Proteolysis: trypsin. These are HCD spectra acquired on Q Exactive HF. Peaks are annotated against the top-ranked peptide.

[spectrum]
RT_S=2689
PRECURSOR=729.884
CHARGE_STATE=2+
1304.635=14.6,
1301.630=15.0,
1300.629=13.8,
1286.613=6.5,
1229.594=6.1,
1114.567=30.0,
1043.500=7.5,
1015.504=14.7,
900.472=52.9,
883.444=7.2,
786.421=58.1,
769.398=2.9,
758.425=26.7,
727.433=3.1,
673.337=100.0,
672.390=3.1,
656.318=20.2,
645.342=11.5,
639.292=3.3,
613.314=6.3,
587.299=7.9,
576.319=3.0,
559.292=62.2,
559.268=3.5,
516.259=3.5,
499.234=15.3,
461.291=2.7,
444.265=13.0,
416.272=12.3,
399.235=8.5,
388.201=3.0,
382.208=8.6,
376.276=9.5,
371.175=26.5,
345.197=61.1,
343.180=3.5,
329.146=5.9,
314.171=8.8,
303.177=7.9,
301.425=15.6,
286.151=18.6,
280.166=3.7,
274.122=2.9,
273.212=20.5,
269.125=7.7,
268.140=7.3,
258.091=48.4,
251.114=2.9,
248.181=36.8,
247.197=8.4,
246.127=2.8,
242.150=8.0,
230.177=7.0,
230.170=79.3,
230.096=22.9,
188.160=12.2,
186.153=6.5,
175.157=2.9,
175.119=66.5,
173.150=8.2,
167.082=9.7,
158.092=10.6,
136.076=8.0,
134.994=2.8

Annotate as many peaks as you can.
158.092 = y(1)-NH3, 175.119 = y(1), 230.096 = internal-PC[Carbamidomethyl]-CO, 230.170 = whole tag, 242.150 = internal-LQ, 246.127 = internal-C[Carbamidomethyl]L-CO, 258.091 = internal-PC[Carbamidomethyl], 274.122 = internal-C[Carbamidomethyl]L, 286.151 = y(2)-NH3, 303.177 = y(2), 329.146 = internal-VDN, 345.197 = b(1), 371.175 = internal-LPC[Carbamidomethyl], 399.235 = y(3)-NH3, 416.272 = a(2), 444.265 = b(2), 499.234 = internal-PC[Carbamidomethyl]LQ, 559.268 = y(4)-NH3, 559.292 = b(3), 645.342 = a(4), 673.337 = b(4), 758.425 = a(5), 769.398 = b(5)-NH3, 786.421 = b(5), 883.444 = y(7)-NH3, 900.472 = y(7), 1015.504 = y(8), 1043.500 = b(7), 1114.567 = y(9)

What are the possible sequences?
[TMT6plex]-DVDNLPC[Carbamidomethyl]LQR, probability 99%

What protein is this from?
Leucine-rich repeat-containing protein 49 (Lrrc49, Q91YK0), residues 239 to 248.

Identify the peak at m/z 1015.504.
Assignment for m/z 1015.504: y(8), i.e. the last 8 residues (DNLPCLQR), charge 1+.